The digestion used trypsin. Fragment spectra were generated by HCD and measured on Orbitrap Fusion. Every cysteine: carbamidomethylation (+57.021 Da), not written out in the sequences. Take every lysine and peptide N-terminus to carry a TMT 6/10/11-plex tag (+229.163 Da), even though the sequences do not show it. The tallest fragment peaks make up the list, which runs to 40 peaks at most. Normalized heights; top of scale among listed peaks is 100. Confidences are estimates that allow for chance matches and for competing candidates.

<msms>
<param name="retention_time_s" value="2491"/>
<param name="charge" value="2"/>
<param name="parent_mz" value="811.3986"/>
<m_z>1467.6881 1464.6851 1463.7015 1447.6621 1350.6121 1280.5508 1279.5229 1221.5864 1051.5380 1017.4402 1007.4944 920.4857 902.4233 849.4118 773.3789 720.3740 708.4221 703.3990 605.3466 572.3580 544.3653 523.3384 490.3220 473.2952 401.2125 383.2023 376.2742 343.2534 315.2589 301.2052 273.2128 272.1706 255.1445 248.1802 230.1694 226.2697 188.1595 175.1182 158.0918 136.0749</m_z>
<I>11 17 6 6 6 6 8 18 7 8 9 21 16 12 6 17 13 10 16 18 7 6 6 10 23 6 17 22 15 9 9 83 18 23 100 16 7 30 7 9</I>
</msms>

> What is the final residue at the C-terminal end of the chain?
Residue: arginine (R).

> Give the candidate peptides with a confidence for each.
LFDDEASVDEPR
Estimated probability: 0.99

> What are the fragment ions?
230.17 [intact tag] | 272.17 [y2] | 175.12 [y1] | 401.21 [y3] | 343.25 [b1] | 1221.59 [b9] | 255.14 [y2-NH3] | 720.37 [b4] | 605.35 [b3] | 902.42 [y8] | 315.26 [a1] | 849.41 [b5] | 1007.49 [b7] | 1017.44 [y9] | 1279.52 [y11] | 158.09 [y1-NH3] | 490.32 [b2] | 1447.66 [b11] | 383.20 [y3-H2O] | 773.38 [y7] | 1350.61 [b10]

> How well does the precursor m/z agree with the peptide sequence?
The computed m/z is 811.3990; the error is therefore -0.5 ppm.

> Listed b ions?
b1, b2, b3, b4, b5, b7, b9, b10 and b11.

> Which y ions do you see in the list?
y1, y2, y3, y7, y8, y9 and y11.